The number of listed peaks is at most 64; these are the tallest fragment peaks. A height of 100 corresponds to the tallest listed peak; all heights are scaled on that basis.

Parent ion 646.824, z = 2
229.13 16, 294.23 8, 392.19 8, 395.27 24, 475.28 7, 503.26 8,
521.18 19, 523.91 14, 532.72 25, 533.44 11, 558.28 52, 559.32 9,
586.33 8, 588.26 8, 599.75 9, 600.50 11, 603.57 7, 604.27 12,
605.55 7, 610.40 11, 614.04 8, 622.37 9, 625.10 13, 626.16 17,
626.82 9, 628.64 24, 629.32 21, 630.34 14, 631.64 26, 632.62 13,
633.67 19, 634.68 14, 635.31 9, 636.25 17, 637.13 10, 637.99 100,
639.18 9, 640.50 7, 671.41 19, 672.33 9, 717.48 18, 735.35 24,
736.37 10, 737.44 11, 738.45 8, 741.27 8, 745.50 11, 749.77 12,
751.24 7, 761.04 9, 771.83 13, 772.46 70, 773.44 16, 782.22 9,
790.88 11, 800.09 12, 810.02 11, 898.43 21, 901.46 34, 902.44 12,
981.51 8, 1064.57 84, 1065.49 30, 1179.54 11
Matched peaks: 294.23 (y2 +FK) | 395.27 (y3 +T) | 558.28 (y4 +Y) | 671.41 (y5 +L) | 772.46 (y6 +T) | 901.46 (y7 +E) | 1064.57 (y8 +Y) | 1179.54 (y9 +D) | 229.13 (b2 +LD) | 392.19 (b3 +Y) | 521.18 (b4 +E) | 622.37 (b5 +T) | 735.35 (b6 +L) | 898.43 (b7 +Y) | 503.26 (b4-H2O) | 604.27 (b5-H2O) | 981.51 (b8-H2O) | 637.99 (precursor-H2O²⁺) | 559.32 (y4 iso1) | 672.33 (y5 iso1) | 736.37 (b6 iso1) | 773.44 (y6 iso1) | 902.44 (y7 iso1) | 1065.49 (y8 iso1)
Putative peptide: LDYETLYTFK, 99%
Intensity explained: 56%
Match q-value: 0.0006
Source protein: Cadherin-related family member 2 (CDHR2, Q9BYE9)
Protein's organism: Homo sapiens
Observed mass: 1291.633 Da
Peptide ends: one end was not made by the enzyme
Stretches of unproven order: F9-K10

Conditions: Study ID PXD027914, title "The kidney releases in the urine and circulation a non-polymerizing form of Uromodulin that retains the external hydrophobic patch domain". The sample was obtained from Homo sapiens. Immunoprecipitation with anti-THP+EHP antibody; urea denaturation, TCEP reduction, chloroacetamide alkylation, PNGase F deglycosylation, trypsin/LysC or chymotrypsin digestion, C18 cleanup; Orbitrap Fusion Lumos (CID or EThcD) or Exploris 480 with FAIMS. The sample: method: Orbitrap Fusion Lumos, trypsin digest, CID. Protease used: trypsin. Tandem mass spectra were obtained by CID. MS2 resolution: low (0.5 m/z tolerance).